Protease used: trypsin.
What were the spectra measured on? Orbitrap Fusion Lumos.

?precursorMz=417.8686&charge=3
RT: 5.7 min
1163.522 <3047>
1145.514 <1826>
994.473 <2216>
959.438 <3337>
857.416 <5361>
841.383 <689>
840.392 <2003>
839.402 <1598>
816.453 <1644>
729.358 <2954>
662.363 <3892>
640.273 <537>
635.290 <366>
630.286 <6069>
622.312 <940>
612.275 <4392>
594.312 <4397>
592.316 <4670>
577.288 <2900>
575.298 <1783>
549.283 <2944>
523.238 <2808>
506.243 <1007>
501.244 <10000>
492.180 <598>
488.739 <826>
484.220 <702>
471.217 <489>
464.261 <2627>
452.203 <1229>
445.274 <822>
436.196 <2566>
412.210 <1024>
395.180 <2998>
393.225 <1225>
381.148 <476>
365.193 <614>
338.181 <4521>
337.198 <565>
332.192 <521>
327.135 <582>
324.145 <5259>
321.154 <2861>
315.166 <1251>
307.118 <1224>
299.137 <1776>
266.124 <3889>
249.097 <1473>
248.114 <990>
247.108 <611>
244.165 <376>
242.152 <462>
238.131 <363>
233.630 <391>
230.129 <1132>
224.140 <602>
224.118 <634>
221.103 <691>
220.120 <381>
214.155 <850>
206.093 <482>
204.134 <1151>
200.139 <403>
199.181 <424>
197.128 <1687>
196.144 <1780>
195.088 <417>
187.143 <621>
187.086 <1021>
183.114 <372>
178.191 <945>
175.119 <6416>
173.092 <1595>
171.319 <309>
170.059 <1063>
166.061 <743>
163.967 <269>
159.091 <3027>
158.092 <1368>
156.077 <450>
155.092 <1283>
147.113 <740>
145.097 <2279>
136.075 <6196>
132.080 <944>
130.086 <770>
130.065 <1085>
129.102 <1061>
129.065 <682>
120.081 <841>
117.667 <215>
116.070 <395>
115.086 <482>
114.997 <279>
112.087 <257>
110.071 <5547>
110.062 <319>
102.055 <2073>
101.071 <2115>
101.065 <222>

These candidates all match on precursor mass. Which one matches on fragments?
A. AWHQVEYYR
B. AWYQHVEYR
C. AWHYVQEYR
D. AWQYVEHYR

Answer A: AWHQVEYYR. Matches among the b and y ions: 10 for A, 3 for B, 5 for C and 3 for D.

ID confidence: secure
Ion assignments: 175.119 = y1, 338.181 = y2, 501.244 = y3, 630.286 = y4, 729.358 = y5, 857.416 = y6, 994.473 = y7, 395.180 = b3, 523.238 = b4, 622.312 = b5, 158.092 = y1-NH3, 321.154 = y2-NH3, 484.220 = y3-NH3, 612.275 = y4-H2O, 839.402 = y6-H2O, 840.392 = y6-NH3, 488.739 = y7-H2O++, 1163.522 = y8-NH3, 230.129 = a2, 594.312 = a5, 238.131 = int HQ-CO, 266.124 = int HQ, 299.137 = int YY-CO, 324.145 = int WH, 327.135 = int YY, 365.193 = int HQV, 452.203 = int WHQ, 101.071 = imm. Q, 102.055 = imm. E, 110.071 = imm. H, 112.087 = imm. R-NH3, 136.075 = imm. Y, 159.091 = imm. W